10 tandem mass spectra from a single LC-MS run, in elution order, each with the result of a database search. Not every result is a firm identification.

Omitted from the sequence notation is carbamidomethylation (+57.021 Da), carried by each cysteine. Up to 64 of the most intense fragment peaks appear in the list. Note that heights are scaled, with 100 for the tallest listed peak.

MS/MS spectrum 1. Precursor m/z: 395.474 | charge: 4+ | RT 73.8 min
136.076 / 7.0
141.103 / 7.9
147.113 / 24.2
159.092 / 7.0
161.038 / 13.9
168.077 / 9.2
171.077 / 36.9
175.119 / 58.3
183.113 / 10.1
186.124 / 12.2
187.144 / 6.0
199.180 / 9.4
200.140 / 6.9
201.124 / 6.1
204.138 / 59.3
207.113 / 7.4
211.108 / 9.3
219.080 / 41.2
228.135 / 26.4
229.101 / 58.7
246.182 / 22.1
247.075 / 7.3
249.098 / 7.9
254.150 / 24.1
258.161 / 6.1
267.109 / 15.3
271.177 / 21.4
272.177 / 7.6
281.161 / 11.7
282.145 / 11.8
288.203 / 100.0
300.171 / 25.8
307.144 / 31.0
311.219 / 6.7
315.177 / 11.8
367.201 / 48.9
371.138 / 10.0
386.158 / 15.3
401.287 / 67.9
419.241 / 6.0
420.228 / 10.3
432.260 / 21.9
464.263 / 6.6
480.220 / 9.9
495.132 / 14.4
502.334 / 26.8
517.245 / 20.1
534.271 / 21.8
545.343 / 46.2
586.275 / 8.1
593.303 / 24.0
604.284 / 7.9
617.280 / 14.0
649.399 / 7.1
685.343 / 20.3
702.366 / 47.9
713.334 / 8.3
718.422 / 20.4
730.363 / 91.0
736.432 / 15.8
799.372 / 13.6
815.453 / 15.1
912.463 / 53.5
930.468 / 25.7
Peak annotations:
y1 +R 175.119
y2 +L 288.203
y3 +L 401.287
y4 +T 502.334
y5 +F 649.399
y6 +S 736.432
y12 4+ 367.201
b2 +LN 228.135
b4 +VH 464.263
b5 +E 593.303
b6 +H 730.363
b8 +IS 930.468
y2-NH3 271.177
y6-H2O 718.422
b2-NH3 211.108
b6-NH3 713.334
b8-H2O 912.463
a2 200.140
a6 702.366
int. NVHE 480.220
Ranked matches:
#1 LNVHEHISFTLLR (99%)

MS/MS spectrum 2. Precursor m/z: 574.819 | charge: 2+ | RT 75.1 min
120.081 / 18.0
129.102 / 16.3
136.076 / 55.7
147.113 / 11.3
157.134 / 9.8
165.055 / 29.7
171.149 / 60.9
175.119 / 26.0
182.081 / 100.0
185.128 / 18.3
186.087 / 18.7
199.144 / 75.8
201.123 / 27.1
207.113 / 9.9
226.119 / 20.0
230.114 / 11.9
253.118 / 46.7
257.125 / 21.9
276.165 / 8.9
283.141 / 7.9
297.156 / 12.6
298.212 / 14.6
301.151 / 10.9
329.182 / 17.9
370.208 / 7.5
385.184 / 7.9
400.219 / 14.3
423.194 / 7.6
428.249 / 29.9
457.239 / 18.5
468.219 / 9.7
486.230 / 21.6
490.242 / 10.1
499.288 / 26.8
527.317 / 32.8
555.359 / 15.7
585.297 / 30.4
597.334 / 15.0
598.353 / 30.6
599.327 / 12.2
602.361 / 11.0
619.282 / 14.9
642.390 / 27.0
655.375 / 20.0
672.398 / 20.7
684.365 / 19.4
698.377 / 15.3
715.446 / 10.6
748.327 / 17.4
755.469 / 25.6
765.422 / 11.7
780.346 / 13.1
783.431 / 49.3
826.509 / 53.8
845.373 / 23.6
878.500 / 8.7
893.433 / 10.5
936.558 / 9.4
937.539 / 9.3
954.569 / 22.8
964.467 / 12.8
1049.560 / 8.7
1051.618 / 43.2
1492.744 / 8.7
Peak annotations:
y1 +Y 182.081
y2 +A 253.118
y11 1049.560
b2 +VV 199.144
b3 +V 298.212
b6 +TGA 527.317
b7 +A 598.353
b8 +G 655.375
b9 +Q 783.431
b9-H2O 765.422
b10-H2O 878.500
a2 171.149
int. TGA 230.114
int. AGQ 257.125
int. TGAA 301.151
int. VTGA 329.182
int. AGQI 370.208
Y immonium 136.076
Ranked matches:
#1 VVVTGAAGQIAY (99%)

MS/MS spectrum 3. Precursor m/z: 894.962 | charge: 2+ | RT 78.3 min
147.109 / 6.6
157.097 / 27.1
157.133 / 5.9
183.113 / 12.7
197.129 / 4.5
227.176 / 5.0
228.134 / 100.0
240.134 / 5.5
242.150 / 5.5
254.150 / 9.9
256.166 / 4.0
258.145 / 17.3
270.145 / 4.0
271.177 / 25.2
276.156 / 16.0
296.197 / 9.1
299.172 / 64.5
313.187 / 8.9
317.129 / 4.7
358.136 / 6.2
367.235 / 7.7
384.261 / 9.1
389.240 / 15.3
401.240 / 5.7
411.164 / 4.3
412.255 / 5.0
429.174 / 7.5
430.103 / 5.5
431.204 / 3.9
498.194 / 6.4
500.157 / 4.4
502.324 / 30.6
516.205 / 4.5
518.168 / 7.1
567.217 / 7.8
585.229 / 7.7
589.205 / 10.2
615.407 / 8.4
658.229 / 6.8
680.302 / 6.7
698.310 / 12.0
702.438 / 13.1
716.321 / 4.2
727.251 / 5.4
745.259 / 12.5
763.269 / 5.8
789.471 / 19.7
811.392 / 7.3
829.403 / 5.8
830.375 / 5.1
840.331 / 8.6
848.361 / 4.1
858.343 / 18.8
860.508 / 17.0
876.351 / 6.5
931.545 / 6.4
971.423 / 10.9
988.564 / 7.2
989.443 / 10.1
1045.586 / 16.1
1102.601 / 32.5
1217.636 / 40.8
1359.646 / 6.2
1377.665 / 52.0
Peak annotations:
y2 +EK 276.156
y3 +I 389.240
y4 +L 502.324
y5 +I 615.407
y6 +S 702.438
y7 +S 789.471
y8 +A 860.508
y9 +A 931.545
y10 +G 988.564
y11 +G 1045.586
y12 +G 1102.601
y13 +N[Deamidated] 1217.636
y14 +C 1377.665
b2 +GV 157.097
b3 +A 228.134
b4 +A 299.172
b5 +I 412.255
y2-H2O 258.145
y14-H2O 1359.646
a4 271.177
a5 384.261
int. IL 227.176
int. VAA 242.150
int. AAI 256.166
int. SSIL 401.240
Ranked matches:
#1 GVAAICN[Deamidated]GGGAASSILIEK (99%)

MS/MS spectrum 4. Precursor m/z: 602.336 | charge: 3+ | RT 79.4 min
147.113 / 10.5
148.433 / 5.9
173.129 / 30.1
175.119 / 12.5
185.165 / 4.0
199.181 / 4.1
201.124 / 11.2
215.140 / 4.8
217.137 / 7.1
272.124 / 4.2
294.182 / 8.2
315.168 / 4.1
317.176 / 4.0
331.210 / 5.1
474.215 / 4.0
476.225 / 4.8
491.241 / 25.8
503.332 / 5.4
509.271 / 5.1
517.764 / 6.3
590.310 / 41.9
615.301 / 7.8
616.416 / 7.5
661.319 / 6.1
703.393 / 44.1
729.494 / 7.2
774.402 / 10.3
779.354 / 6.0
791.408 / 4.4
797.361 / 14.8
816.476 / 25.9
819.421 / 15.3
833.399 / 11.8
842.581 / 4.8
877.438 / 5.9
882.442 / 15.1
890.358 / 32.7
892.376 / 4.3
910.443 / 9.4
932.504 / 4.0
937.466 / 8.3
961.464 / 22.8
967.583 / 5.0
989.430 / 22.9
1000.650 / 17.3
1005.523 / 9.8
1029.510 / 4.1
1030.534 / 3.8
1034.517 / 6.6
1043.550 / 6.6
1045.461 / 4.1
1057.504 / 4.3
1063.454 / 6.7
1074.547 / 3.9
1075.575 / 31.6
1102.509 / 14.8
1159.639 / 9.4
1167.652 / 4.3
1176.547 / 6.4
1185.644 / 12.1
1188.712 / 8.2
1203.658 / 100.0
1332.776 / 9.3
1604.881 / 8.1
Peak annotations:
y1 +R 175.119
y4 +SKI 503.332
y5 +I 616.416
y6 +L 729.494
y7 +L 842.581
y9 +GT 1000.650
y11 +GM 1188.712
y13 +GS 1332.776
y17 1604.881
b2 +SL 201.124
b4 +GG 315.168
a2 173.129
Ranked matches:
#1 SLGGGTGSGMGTLLISKIR (99%)

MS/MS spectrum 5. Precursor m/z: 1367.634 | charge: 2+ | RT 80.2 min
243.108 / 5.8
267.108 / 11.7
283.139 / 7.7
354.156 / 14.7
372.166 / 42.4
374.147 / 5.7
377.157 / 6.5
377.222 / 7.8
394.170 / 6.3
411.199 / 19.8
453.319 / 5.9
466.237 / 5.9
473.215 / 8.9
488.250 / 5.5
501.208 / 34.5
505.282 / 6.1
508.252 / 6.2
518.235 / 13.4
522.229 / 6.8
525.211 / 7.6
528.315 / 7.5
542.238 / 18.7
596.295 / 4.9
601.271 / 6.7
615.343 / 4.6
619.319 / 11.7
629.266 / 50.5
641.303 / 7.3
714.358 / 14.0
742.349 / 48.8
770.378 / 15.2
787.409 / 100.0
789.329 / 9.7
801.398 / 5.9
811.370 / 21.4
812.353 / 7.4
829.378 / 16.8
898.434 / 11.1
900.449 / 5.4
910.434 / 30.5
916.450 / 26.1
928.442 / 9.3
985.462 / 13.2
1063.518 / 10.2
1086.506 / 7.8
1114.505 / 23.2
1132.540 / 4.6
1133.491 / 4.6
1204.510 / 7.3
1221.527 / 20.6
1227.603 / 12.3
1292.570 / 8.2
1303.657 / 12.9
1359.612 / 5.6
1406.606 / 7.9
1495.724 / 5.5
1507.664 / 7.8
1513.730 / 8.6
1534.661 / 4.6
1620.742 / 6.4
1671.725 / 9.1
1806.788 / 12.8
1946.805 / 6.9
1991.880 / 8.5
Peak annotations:
y3 +MVK 377.222
y4 +Q 505.282
y5 +N 619.319
y10 1221.527
y11 +A 1292.570
y12 +N 1406.606
y13 +T 1507.664
y14 +I 1620.742
y16 +GE 1806.788
b3 +AYH 372.166
b4 +E 501.208
b5 +Q 629.266
b6 +L 742.349
b7 +S 829.378
b8 +V 928.442
b9 +G 985.462
b10 +E 1114.505
b11 +I 1227.603
b14 +TNA 1513.730
y4-NH3 488.250
y10-NH3 1204.510
b3-H2O 354.156
b7-H2O 811.370
b7-NH3 812.353
b8-H2O 910.434
b14-H2O 1495.724
a4 473.215
a5 601.271
a6 714.358
a8 900.449
int. NQ 243.108
int. HE 267.108
int. NQM 374.147
int. HEQL 508.252
Ranked matches:
#1 AYHEQLSVGEITNACFE[Dehydrated]P[Oxidation]ANQMVK (90%)

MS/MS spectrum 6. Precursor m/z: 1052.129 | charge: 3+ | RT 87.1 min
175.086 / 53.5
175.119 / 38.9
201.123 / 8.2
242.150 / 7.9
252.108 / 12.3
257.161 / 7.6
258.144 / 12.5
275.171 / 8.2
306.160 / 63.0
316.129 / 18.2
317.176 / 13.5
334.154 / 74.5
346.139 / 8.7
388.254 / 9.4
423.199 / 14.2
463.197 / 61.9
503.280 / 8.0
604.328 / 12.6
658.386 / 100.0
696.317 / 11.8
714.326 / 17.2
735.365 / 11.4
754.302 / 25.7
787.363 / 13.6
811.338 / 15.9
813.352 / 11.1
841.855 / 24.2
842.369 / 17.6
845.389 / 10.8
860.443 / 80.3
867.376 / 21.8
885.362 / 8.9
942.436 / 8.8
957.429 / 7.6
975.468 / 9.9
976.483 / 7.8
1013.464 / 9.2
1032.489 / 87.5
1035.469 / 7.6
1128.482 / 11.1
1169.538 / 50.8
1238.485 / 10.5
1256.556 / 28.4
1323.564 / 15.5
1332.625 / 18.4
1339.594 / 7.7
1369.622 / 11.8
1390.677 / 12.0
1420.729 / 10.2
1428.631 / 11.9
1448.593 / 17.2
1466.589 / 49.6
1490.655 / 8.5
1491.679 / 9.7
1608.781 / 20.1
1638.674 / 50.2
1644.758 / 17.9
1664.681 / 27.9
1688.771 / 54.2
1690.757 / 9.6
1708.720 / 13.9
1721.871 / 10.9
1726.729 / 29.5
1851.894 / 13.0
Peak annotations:
y1 +R 175.119
y5 658.386
y7 +SD 860.443
y8 +D 975.468
y9 +G 1032.489
y10 +H 1169.538
y11 +Y 1332.625
y15 1688.771
b2 +FW 334.154
b3 +E 463.197
b10 1238.485
b12 +ID 1466.589
b14 +PT 1664.681
b26 2+ 1490.655
y14-H2O 2+ 787.363
b12-H2O 1448.593
a2 306.160
int. IS 201.123
int. LQ 242.150
int. WE 316.129
int. HGID 423.199
Ranked matches:
#1 FWEVISDEHGIDPTGTYHGDSDLQLER plus a calcium ion in place of two protons (+37.947 Da), site not determined (40%)
#2 anything else (60%)

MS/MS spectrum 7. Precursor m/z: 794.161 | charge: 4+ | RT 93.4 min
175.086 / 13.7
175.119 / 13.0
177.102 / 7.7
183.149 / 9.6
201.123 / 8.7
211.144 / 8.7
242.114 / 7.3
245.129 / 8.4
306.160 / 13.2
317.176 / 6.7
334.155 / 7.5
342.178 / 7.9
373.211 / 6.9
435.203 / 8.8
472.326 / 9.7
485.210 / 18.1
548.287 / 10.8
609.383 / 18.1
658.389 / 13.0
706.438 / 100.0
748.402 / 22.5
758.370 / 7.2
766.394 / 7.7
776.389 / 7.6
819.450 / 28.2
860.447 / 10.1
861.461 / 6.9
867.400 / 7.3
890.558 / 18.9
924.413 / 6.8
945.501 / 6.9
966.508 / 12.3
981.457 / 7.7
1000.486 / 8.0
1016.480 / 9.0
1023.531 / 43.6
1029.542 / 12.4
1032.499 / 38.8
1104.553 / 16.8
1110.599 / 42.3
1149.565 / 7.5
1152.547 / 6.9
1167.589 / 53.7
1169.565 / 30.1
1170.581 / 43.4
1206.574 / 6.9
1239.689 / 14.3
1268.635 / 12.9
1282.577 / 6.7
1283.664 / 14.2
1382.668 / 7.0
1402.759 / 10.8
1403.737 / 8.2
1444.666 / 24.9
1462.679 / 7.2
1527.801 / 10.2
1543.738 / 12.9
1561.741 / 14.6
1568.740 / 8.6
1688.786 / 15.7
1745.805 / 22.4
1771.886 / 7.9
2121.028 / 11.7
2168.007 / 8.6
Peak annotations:
y1 +R 175.119
y4 +AIL 472.326
y5 +H 609.383
y6 +P 706.438
y8 +AL 890.558
y11 +EGY 1239.689
y12 +Y 1402.759
b4 373.211
b10 981.457
b15 1462.679
b16 +V 1561.741
b18 +PI 1771.886
b20 2+ +YE 1032.499
b21 +G 2121.028
y29-H2O 2+ 1527.801
b3-H2O 242.114
b13-H2O 1206.574
b15-H2O 1444.666
b16-H2O 1543.738
Ranked matches:
#1 TTGIVLDSGDGVSHTVPIYEGYALPHAILR plus a sodium ion in place of a proton (+21.982 Da), site not determined (40%)
#2 anything else (60%)

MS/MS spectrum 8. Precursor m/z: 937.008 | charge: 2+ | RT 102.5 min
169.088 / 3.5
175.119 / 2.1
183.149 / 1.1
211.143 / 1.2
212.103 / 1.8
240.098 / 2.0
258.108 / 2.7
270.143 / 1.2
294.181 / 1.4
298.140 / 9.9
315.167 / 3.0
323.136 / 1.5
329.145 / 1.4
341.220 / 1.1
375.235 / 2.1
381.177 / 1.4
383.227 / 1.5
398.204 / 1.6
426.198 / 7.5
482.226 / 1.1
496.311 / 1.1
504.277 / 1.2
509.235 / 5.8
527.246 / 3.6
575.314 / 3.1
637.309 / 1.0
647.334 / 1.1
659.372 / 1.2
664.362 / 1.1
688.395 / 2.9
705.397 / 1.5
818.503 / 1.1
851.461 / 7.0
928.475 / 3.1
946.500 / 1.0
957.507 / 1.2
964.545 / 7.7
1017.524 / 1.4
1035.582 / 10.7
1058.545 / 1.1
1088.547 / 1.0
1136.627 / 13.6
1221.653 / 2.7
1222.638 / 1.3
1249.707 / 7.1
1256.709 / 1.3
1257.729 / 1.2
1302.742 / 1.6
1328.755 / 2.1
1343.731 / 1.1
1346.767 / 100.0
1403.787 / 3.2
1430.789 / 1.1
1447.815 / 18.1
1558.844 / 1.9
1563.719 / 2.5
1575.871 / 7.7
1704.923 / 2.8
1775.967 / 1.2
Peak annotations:
y1 +R 175.119
y3 +LS 375.235
y4 +E 504.277
y5 +A 575.314
y6 +L 688.395
y7 +Y 851.461
y8 +L 964.545
y9 +A 1035.582
y10 +T 1136.627
y11 +L 1249.707
y12 +P 1346.767
y13 +T 1447.815
y14 +Q 1575.871
y15 +E 1704.923
y16 +A 1775.967
b3 +PAE 298.140
b4 +Q 426.198
b5 +T 527.246
y12-H2O 1328.755
y13-NH3 1430.789
y14-NH3 1558.844
b5-H2O 509.235
a3 270.143
a4 398.204
int. PL-CO 183.149
int. PL 211.143
int. EQ-H2O 240.098
int. EQ 258.108
int. AEQ 329.145
int. PLTA 383.227
int. PLTAL 496.311
int. PLTALY 659.372
Ranked matches:
#1 PAEQTPLTALYLAELSR (99%)

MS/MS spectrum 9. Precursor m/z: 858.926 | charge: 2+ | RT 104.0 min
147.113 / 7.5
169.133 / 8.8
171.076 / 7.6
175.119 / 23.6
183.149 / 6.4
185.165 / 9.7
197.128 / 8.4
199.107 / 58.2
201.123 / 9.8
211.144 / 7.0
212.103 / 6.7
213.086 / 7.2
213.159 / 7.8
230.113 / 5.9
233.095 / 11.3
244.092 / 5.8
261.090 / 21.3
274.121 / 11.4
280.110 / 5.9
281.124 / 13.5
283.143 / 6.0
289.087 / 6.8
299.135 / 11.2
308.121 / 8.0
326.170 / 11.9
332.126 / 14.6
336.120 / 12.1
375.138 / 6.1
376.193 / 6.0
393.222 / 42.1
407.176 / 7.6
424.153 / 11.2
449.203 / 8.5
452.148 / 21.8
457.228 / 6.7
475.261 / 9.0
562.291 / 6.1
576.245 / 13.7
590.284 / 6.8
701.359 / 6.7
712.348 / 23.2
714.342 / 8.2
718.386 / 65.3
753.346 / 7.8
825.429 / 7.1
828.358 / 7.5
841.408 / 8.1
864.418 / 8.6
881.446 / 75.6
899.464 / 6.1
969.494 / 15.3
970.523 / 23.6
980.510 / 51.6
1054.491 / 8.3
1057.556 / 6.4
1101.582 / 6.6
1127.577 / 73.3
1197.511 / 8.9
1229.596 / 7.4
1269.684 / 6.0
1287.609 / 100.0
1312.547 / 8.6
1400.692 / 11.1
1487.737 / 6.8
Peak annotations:
y1 +R 175.119
y3 +FA 393.222
y6 +PLD 718.386
y7 +Y 881.446
y8 +V 980.510
y9 +F 1127.577
y10 +C 1287.609
y11 +L 1400.692
y12 +S 1487.737
b3 +GAT 230.113
y3-NH3 376.193
y6-NH3 701.359
y7-NH3 864.418
b3-H2O 212.103
b4-H2O 299.135
int. PL-CO 183.149
int. SL 201.123
int. PL 211.144
int. LC 274.121
int. PLD 326.170
Ranked matches:
#1 GATSLCFVYPLDFAR (99%)

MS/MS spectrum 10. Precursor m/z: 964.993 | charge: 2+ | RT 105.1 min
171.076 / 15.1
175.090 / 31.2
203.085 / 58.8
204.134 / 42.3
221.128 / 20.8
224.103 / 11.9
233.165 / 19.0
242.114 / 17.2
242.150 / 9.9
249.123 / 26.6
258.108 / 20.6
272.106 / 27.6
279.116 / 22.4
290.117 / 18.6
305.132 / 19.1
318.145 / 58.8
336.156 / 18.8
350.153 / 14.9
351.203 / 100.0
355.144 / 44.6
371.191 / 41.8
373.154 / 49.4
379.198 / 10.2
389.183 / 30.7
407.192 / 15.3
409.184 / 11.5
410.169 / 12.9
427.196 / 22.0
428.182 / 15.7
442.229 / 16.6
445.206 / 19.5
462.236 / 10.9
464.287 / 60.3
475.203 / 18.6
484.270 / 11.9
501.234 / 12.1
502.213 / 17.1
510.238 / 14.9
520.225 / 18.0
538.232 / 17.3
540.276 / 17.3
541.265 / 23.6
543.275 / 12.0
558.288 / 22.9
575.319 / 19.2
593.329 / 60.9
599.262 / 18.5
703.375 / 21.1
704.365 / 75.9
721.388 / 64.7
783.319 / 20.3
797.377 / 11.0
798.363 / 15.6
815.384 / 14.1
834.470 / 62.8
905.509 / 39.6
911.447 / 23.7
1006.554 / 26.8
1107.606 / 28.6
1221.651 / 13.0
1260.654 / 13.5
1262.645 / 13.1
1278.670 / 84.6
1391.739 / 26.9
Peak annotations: none made
Ranked matches: unidentified

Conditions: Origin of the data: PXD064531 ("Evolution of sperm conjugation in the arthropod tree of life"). Recorded for this sample: organism: Cuerna striata; material: spermatostyles (pooled from several males); extract: SDS-PAGE gel slice, in-gel tryptic digest; fraction: gel slice 3. The proteins had been digested by trypsin. The measurements were made on Orbitrap Fusion Lumos.